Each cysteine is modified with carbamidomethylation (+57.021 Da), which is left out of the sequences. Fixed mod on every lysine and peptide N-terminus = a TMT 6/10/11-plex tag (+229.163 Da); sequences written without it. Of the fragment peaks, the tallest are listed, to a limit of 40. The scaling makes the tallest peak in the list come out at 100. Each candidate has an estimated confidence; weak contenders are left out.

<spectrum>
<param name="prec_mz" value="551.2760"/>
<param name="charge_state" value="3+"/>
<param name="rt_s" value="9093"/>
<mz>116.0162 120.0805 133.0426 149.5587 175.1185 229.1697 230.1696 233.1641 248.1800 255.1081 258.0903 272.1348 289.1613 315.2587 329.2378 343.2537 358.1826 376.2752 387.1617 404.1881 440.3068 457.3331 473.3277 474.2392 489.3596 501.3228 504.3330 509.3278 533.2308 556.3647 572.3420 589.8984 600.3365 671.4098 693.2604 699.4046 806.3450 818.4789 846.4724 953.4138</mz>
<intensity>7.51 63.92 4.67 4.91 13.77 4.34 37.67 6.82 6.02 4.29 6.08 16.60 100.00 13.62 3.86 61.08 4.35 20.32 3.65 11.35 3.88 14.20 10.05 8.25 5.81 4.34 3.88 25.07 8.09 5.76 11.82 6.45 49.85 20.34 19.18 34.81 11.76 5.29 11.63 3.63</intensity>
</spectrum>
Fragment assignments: 289.1613 -> y2, 120.0805 -> imm F, 343.2537 -> b1, 600.3365 -> b3, 230.1696 -> cleaved tag, 699.4046 -> b4, 671.4098 -> a4, 693.2604 -> y5, 272.1348 -> y2-NH3, 175.1185 -> y1, 315.2587 -> a1, 572.3420 -> a3, 806.3450 -> y6, 846.4724 -> b5, 404.1881 -> y3, 533.2308 -> y4, 258.0903 -> internal PC, 818.4789 -> a5, 133.0426 -> imm C(cam), 440.3068 -> b2, 387.1617 -> y3-NH3, 953.4138 -> y7
Peptide: LPCVFICEN(+0.98)NR
How sure: 0.99
Modified residues: deamidation on N9; Chemical formula: C68[13C]4H115N18[15N]O21S2; Share of listed intensity explained: 78%; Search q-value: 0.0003; Neutral mass: 1650.806 Da; Residues whose order the peaks leave open: none

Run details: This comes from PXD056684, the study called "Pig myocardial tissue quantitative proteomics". Species sampled: Sus scrofa domesticus. Experimental condition: strain: Large White; material: myocardial tissue. The protein sample was treated with trypsin for digestion. Which instrument and fragmentation? Orbitrap Fusion and HCD.